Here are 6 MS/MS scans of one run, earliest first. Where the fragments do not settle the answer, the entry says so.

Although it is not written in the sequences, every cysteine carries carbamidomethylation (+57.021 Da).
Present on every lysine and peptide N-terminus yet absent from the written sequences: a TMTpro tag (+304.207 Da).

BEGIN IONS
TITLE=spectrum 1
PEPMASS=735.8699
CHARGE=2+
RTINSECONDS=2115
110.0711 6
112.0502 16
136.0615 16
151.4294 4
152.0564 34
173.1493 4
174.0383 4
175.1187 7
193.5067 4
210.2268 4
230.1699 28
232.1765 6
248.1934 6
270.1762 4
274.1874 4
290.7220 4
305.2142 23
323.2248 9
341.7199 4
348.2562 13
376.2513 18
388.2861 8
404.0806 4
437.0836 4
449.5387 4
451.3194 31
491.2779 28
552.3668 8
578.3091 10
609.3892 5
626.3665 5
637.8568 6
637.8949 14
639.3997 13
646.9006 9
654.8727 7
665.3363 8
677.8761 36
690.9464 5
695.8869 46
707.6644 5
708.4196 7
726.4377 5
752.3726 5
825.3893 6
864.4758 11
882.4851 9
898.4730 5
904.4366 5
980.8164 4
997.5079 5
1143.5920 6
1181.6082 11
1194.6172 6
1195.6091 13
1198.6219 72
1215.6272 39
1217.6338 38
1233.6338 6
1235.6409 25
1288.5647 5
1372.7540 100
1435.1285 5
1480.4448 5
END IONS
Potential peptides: {"ADSSS[+79.9663]STK": "65%", "ADSS[+79.9663]SSTK": "25%", "ADSSSS[+79.9663]TK": "10%"}
Too few site-determining ions to place the modification firmly.
Source protein: Histone-lysine N-methyltransferase NSD2 (Nsd2, Q8BVE8)
Location: 1330-1337
Interpreted peaks for the first candidate:
- whole tag, 305.2142
- a1, 348.2562
- b1, 376.2513
- y1, 451.3194
- b2, 491.2779
- y2, 552.3668
- b3, 578.3091
- y3, 639.3997
- b4, 665.3363
- y4-H3PO4, 708.4196
- y6-H3PO4, 882.4851
- y7-H3PO4, 997.5079

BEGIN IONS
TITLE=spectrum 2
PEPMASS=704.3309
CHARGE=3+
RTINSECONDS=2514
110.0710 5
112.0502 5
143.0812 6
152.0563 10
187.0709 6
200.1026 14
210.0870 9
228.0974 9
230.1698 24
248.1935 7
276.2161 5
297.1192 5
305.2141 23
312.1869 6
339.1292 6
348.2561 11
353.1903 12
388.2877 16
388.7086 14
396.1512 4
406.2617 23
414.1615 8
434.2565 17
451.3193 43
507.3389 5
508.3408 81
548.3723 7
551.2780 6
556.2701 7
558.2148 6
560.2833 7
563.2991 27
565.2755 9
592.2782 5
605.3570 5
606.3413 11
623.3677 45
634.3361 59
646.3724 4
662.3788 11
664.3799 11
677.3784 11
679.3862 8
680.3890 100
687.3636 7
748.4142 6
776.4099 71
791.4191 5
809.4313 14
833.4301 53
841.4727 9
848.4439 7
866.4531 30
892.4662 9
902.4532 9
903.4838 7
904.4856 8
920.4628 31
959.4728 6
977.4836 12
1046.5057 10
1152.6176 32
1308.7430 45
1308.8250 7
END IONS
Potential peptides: {"EEAAAGSGS[+79.9663]TGEGDGK": "80%", "EEAAAGSGST[+79.9663]GEGDGK": "20%"}
Too few site-determining ions to place the modification firmly.
Source protein: 26S proteasome non-ATPase regulatory subunit 3 (Psmd3, P14685)
Location: 37-52
Interpreted peaks for the first candidate:
- internal AA, 143.0812
- internal GE, 187.0709
- internal AAG, 200.1026
- whole tag, 305.2141
- y3++, 312.1869
- a1, 406.2617
- b1, 434.2565
- y1, 451.3193
- y2, 508.3408
- b2, 563.2991
- y3-H2O, 605.3570
- a3, 606.3413
- y3, 623.3677
- b3, 634.3361
- y4-H2O, 662.3788
- y4, 680.3890
- b4-H2O, 687.3636
- a5, 748.4142
- b5, 776.4099
- y5-H2O, 791.4191
- y5, 809.4313
- b6, 833.4301
- y6-H2O, 848.4439
- y6, 866.4531
- a7, 892.4662
- b7-H2O, 902.4532
- b7, 920.4628
- b8-H2O, 959.4728
- b8, 977.4836
- b9-H3PO4, 1046.5057

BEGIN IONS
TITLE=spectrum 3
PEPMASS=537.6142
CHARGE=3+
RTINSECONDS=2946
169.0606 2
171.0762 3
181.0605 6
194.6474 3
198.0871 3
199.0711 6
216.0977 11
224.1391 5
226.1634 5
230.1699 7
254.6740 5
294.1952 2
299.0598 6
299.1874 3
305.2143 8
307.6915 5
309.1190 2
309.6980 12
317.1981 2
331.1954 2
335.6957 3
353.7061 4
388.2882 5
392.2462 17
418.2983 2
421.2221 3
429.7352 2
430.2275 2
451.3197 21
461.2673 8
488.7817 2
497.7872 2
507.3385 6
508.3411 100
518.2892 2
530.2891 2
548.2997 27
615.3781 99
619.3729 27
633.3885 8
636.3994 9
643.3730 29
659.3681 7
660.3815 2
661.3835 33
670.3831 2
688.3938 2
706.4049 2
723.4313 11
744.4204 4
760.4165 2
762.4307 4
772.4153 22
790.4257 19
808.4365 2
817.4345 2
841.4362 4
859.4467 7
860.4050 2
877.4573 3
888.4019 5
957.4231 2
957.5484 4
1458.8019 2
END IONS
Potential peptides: {"SSS[+79.9663]LESQGK": "55%", "SS[+79.9663]SLESQGK": "40%"}
Too few site-determining ions to place the modification firmly.
Source protein: FERM domain-containing protein 4A (Frmd4a, Q8BIE6)
Location: 694-702
Interpreted peaks for the first candidate:
- internal SQ-H2O, 198.0871
- internal SQ, 216.0977
- y1++, 226.1634
- y2++, 254.6740
- whole tag, 305.2143
- y4-NH3++, 353.7061
- b1, 392.2462
- y1, 451.3197
- b2-H2O, 461.2673
- y2, 508.3411
- b3-H3PO4, 548.2997
- y3-NH3, 619.3729
- y3, 636.3994
- b4-H3PO4, 661.3835
- y4-NH3, 706.4049
- y4, 723.4313
- b5-H3PO4, 790.4257
- a5, 860.4050
- b6-H3PO4, 877.4573
- b5, 888.4019
- b6-H2O, 957.4231

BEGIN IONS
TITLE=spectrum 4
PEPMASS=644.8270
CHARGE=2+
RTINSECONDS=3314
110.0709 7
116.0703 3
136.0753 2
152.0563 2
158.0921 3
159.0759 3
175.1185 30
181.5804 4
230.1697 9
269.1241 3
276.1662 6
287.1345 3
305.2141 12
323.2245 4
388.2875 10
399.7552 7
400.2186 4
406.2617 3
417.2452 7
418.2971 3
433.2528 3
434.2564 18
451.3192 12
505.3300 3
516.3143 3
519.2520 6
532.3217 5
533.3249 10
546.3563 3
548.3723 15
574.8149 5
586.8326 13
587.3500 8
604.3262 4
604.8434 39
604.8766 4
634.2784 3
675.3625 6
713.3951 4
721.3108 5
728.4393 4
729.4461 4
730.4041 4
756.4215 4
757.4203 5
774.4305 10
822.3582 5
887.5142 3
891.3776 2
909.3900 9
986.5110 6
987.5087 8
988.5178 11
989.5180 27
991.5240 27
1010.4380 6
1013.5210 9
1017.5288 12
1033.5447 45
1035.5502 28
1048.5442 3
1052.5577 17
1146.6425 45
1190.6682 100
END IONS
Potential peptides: {"ETS[+79.9663]AVLER": "80%", "ET[+79.9663]SAVLER": "20%"}
Too few site-determining ions to place the modification firmly.
Interpreted peaks for the first candidate:
- y1-NH3, 158.0921
- y1, 175.1185
- y2-NH3, 287.1345
- whole tag, 305.2141
- y3-NH3, 400.2186
- a1, 406.2617
- y3, 417.2452
- b1, 434.2564
- y4, 516.3143
- y5, 587.3500
- b3-H3PO4, 604.3262
- b4-H3PO4, 675.3625
- y7-H3PO4, 757.4203
- b5-H3PO4, 774.4305
- b6-H3PO4, 887.5142

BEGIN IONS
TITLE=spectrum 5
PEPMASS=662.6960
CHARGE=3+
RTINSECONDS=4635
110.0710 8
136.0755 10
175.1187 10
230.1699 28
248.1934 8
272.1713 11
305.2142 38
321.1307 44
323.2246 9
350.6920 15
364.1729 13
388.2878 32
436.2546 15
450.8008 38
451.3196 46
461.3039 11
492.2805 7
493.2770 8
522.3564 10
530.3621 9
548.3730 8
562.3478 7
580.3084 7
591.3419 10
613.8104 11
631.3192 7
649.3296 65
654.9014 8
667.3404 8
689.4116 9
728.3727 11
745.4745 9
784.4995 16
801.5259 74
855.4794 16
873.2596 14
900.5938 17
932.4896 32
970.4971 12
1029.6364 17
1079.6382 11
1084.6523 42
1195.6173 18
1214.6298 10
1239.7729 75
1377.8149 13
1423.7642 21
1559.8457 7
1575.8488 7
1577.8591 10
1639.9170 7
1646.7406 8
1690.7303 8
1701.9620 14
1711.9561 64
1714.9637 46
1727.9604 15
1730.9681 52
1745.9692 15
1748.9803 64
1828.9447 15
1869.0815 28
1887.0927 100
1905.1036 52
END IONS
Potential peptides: {"MGSS[+79.9663]PLEVPKPR": "99%"}
Modified residues: phosphorylation on S4
Calculated monoisotopic mass: 1985.0666 Da
Precursor mass error: -0.2 ppm
Explained intensity: 28%
Source protein: Phosphatidylinositol-3,5-bisphosphate 3-phosphatase MTMR14 (Mtmr14, Q8VEL2)
Location: 525-536
Interpreted peaks:
- y1, 175.1187
- y2, 272.1713
- whole tag, 305.2142
- b1, 436.2546
- y5++, 450.8008
- b2, 493.2770
- b3, 580.3084
- b4-H3PO4, 649.3296
- y9-H3PO4++, 654.9014
- y4-NH3, 784.4995
- y4, 801.5259
- y5, 900.5938
- y6, 1029.6364
- y8, 1239.7729

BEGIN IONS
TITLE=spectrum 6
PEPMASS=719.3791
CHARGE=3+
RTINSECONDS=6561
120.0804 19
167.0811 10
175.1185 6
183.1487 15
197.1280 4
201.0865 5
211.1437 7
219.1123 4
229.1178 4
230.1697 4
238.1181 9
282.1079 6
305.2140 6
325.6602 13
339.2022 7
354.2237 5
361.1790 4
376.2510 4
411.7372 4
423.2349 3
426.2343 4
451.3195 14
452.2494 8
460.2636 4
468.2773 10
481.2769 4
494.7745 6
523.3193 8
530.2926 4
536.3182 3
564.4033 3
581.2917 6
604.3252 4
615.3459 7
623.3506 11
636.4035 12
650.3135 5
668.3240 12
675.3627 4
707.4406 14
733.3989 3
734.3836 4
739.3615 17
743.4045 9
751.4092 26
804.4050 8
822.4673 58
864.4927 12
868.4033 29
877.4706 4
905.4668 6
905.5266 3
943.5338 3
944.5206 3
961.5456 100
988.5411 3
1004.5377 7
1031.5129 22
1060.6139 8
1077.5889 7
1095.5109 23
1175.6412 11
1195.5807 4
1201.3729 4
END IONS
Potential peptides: {"M[+15.9949]ESAELDVPIQSIFTR": "99%"}
Modified residues: oxidation on M1
Calculated monoisotopic mass: 2155.1156 Da
Precursor mass error: -0.0 ppm
Explained intensity: 56%
Source protein: Thrombospondin-1 (Thbs1, P35441)
Location: 174-189
Interpreted peaks:
- imm. F, 120.0804
- y1, 175.1185
- internal PI-CO, 183.1487
- internal VP, 197.1280
- internal AE, 201.0865
- internal PI, 211.1437
- internal LD, 229.1178
- whole tag, 305.2140
- internal PIQ, 339.2022
- y3, 423.2349
- internal PIQS, 426.2343
- b1, 452.2494
- y8++, 481.2769
- y4, 536.3182
- b2, 581.2917
- b3-CH4SO, 604.3252
- y5, 623.3506
- b3-H2O, 650.3135
- b3, 668.3240
- b4-CH4SO, 675.3627
- y6-H2O, 733.3989
- y6-NH3, 734.3836
- b4, 739.3615
- y6, 751.4092
- b5-CH4SO, 804.4050
- y7, 864.4927
- b5, 868.4033
- y8-H2O, 943.5338
- y8-NH3, 944.5206
- y8, 961.5456
- y9, 1060.6139
- y10, 1175.6412
- b8, 1195.5807

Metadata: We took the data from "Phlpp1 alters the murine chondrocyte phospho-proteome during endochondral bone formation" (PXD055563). The sample under study is from Mus musculus. Cell lysis in SDS/TEAB, S-trap trypsin digestion, TMTpro labelling, basic pH fractionation into 12 concatenated fractions; part analysed as total proteome, rest Fe-NTA phosphopeptide enriched; nanoLC C18 120 min gradient, Orbitrap Eclipse DDA. Recorded for this sample: material: chondrocytes; extract: phosphopeptide enriched (Fe-NTA); fraction: 04. Protease: trypsin.